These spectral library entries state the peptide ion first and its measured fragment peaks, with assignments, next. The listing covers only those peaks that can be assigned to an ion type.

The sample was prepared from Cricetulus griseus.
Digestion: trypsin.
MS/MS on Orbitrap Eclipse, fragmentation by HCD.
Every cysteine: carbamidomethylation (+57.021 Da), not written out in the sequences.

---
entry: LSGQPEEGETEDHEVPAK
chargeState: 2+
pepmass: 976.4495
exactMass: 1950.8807
mz_array: [173.128, 186.087, 199.108, 201.123, 218.150, 227.103, 240.135, 273.120, 315.203, 356.146, 358.209, 386.204, 414.272, 542.211, 680.373, 774.844, 783.850, 795.400, 839.371, 876.392, 876.892, 919.905, 967.943, 1025.491, 1211.554, 1340.596, 1469.637, 1470.640, 1538.624, 1539.626, 1548.679, 1566.691, 1637.691, 1638.695]
intensity_array: [10, 8, 6, 36, 7, 10, 8, 23, 100, 15, 10, 34, 16, 6, 17, 9, 70, 7, 10, 5, 6, 6, 9, 13, 27, 15, 6, 6, 10, 11, 9, 85, 20, 24]
ann: ["a2", "int. GQ", "int. PE-CO", "b2", "y2", "int. PE", "b3-H2O", "int. SGQ", "y3", "int. PEE", "a4", "b4", "y4", "int. PEEGE", "y6", "y14-H2O 2+", "y14 2+", "y7", "y15-NH3 2+", "y16 2+", "y16 2+ iso1", "y17 2+", "parent-NH3 2+", "y9", "y11", "y12", "y13", "y13 iso1", "b14", "b14 iso1", "y14-H2O", "y14", "b15", "b15 iso1"]
Certainty: 99%

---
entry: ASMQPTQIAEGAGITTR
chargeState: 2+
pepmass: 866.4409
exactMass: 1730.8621
mz_array: [175.119, 260.107, 272.107, 290.118, 309.156, 327.167, 347.139, 377.215, 400.166, 418.176, 440.251, 511.288, 547.321, 618.358, 640.332, 648.850, 649.347, 657.856, 675.380, 712.880, 744.336, 804.422, 857.427, 875.459, 988.544, 1099.578, 1116.602, 1217.650, 1296.691, 1314.702, 1442.760]
intensity_array: [3, 18, 14, 4, 4, 8, 4, 8, 2, 8, 4, 3, 8, 3, 2, 2, 2, 18, 18, 11, 3, 15, 4, 45, 23, 2, 10, 9, 5, 100, 2]
ann: ["y1", "int. MQ", "b3-H2O", "b3", "int. QPT-H2O", "int. QPT", "int. SMQ", "y3", "b4-H2O", "b4", "int. PTQI", "int. PTQIA", "y5", "y6", "int. PTQIAE", "y13-H2O 2+", "y13-NH3 2+", "y13 2+", "y7", "y14-H2O 2+", "b7", "y8", "b8", "y9", "y10", "y11-NH3", "y11", "y12", "y13-H2O", "y13", "y14"]
Certainty: 99%

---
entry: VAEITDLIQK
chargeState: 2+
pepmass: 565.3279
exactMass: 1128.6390
mz_array: [129.102, 143.118, 147.113, 171.113, 197.129, 201.087, 201.124, 215.139, 229.119, 257.162, 258.145, 275.172, 300.156, 330.167, 359.212, 388.257, 443.251, 501.341, 616.368, 717.416, 830.500, 941.532, 959.542, 1030.580]
intensity_array: [20, 63, 17, 95, 12, 16, 19, 19, 7, 8, 13, 24, 54, 12, 7, 16, 10, 20, 27, 100, 66, 11, 82, 49]
ann: ["y1-H2O", "a2", "y1", "b2", "int. IT-H2O", "int. AE", "int. DL-CO", "int. IT", "int. DL", "y2-H2O", "y2-NH3", "y2", "b3", "int. ITD", "y6 2+", "y3", "int. ITDL", "y4", "y5", "y6", "y7", "y8-H2O", "y8", "y9"]
Certainty: 99%

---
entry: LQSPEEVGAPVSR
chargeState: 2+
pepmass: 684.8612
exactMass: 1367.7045
mz_array: [175.119, 225.124, 227.103, 242.150, 329.182, 356.146, 443.178, 458.272, 520.773, 564.290, 586.332, 814.442, 943.486, 1040.538, 1127.569]
intensity_array: [15, 15, 8, 51, 27, 9, 9, 26, 35, 24, 62, 23, 11, 82, 100]
ann: ["y1", "b2-NH3", "int. PE", "b2", "b3", "int. PEE", "int. SPEE", "y4", "y10 2+", "y11 2+", "y6", "y8", "y9", "y10", "y11"]
Certainty: 99%